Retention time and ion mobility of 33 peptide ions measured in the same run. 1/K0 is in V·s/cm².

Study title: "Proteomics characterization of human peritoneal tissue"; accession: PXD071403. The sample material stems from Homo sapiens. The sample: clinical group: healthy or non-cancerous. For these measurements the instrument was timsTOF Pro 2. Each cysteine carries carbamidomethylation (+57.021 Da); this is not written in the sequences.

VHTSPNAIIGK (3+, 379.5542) RT 8.4 min; 1/K0 = 0.725
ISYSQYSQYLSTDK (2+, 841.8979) RT 24.0 min; 1/K0 = 1.056
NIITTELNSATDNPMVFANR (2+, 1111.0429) RT 33.3 min; 1/K0 = 1.176
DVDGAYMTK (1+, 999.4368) RT 10.4 min; 1/K0 = 1.332
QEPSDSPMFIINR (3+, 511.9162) RT 25.5 min; 1/K0 = 0.759
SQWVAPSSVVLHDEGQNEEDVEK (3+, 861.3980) RT 19.6 min; 1/K0 = 0.959
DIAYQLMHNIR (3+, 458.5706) RT 27.2 min; 1/K0 = 0.746
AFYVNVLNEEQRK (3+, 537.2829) RT 20.8 min; 1/K0 = 0.792
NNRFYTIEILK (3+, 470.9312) RT 23.7 min; 1/K0 = 0.734
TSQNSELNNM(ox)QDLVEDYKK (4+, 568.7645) RT 15.3 min; 1/K0 = 0.795
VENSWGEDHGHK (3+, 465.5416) RT 5.2 min; 1/K0 = 0.714
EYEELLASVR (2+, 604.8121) RT 24.8 min; 1/K0 = 0.894
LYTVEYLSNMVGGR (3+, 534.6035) RT 32.1 min; 1/K0 = 0.797
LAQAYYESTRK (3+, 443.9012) RT 7.9 min; 1/K0 = 0.750
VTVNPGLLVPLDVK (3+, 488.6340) RT 31.3 min; 1/K0 = 0.810
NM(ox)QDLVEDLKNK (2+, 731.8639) RT 15.4 min; 1/K0 = 0.991
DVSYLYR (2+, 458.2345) RT 16.8 min; 1/K0 = 0.742
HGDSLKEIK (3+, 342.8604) RT 4.8 min; 1/K0 = 0.696
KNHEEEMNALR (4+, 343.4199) RT 6.5 min; 1/K0 = 0.641
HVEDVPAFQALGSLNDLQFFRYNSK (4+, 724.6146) RT 35.7 min; 1/K0 = 0.932
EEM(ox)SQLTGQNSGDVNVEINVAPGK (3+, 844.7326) RT 20.9 min; 1/K0 = 0.981
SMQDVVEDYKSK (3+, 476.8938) RT 15.0 min; 1/K0 = 0.746
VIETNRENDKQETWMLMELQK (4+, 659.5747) RT 25.1 min; 1/K0 = 0.855
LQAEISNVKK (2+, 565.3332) RT 7.4 min; 1/K0 = 0.860
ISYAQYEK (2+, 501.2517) RT 11.9 min; 1/K0 = 0.814
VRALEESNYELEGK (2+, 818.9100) RT 13.7 min; 1/K0 = 1.020
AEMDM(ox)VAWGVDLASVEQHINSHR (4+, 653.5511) RT 32.1 min; 1/K0 = 0.846
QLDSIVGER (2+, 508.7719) RT 14.0 min; 1/K0 = 0.837
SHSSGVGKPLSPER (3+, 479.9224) RT 5.3 min; 1/K0 = 0.765
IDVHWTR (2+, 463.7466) RT 12.8 min; 1/K0 = 0.802
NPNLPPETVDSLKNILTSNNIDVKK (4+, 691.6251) RT 30.5 min; 1/K0 = 0.899
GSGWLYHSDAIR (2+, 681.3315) RT 17.3 min; 1/K0 = 0.943
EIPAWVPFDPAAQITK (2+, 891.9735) RT 34.3 min; 1/K0 = 1.060